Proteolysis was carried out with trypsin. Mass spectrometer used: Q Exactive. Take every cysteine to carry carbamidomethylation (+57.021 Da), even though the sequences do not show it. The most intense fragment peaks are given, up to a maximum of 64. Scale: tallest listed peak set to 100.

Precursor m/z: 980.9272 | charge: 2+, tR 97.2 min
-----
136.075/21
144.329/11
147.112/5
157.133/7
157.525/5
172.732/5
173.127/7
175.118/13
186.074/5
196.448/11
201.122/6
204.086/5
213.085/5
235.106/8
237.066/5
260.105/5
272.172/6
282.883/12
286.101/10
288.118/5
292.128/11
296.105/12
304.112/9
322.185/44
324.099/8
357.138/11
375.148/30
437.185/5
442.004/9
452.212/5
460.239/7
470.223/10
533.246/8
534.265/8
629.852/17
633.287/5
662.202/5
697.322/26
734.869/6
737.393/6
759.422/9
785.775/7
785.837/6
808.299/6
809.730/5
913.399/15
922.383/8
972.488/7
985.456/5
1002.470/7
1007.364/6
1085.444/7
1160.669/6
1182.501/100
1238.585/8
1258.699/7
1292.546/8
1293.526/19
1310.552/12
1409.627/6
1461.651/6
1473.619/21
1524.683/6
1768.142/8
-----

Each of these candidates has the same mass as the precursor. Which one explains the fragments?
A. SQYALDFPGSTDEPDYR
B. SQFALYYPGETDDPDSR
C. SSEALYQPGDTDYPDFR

C. The counts of b and y ions that match are 1 for A, 1 for B and 11 for C.

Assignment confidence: near certain
Fragment assignments:
| m/z | ion |
|---|---|
| 136.075 | immonium Y |
| 175.118 | y1 |
| 213.085 | internal PD |
| 286.101 | b3-H2O |
| 288.118 | internal SEA |
| 292.128 | internal YQ |
| 304.112 | b3 |
| 322.185 | y2 |
| 357.138 | b4-H2O |
| 375.148 | b4 |
| 470.223 | b5-H2O |
| 534.265 | y4 |
| 633.287 | b6-H2O |
| 697.322 | y5 |
| 913.399 | y7 |
| 1085.444 | y9 |
| 1182.501 | y10 |
| 1292.546 | y11-H2O |
| 1293.526 | y11-NH3 |
| 1310.552 | y11 |
| 1473.619 | y12 |